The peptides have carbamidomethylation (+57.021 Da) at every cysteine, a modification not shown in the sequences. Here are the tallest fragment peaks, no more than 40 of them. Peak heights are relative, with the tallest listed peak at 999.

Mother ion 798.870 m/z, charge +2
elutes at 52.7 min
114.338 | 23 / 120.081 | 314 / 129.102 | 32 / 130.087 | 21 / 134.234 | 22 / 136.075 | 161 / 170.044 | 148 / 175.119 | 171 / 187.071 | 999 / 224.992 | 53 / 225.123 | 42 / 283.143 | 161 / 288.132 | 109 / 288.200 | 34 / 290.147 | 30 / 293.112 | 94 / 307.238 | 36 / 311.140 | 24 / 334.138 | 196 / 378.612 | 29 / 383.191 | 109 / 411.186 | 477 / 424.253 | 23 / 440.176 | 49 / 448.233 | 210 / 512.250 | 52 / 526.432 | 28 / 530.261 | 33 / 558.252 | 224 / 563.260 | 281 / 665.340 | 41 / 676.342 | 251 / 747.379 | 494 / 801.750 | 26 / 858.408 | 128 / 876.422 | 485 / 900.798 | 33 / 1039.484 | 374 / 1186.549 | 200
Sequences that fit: {"(-17.03)-QLGEFYEALDCLR": 0.99}
Modified residues: cyclisation to pyroglutamate on the N-terminus | Molecular formula: C71H105N17O23S | Theoretical neutral mass: 1595.7290 Da | Bonds covered: 10 of 12 | Protein: Alpha-1-acid glycoprotein 1 (ORM1, P02763) | Protein's organism: Homo sapiens
Labelled peaks: y1 at 175.119, y2 at 288.200, y3 at 448.233, y4 at 563.260, y5 at 676.342, y6 at 747.379, y7 at 876.422, y8 at 1039.484, y9 at 1186.549, b2 at 225.123, b4 at 411.186, b5 at 558.252, y7-18 at 858.408, a4 at 383.191, a5 at 530.261, int(GE) at 187.071, int(FY-28) at 283.143, int(YE) at 293.112, int(FY) at 311.140, int(GEF) at 334.138, Imm-F at 120.081, Imm-Y at 136.075

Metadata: Organism of origin: Homo sapiens. The sample: material: urine; clinical group: healthy; extract: protein fraction (ultrafiltration retentate, digested); fraction: fraction 3-5; method: LC-MS/MS, Q Exactive. Fragmented using HCD.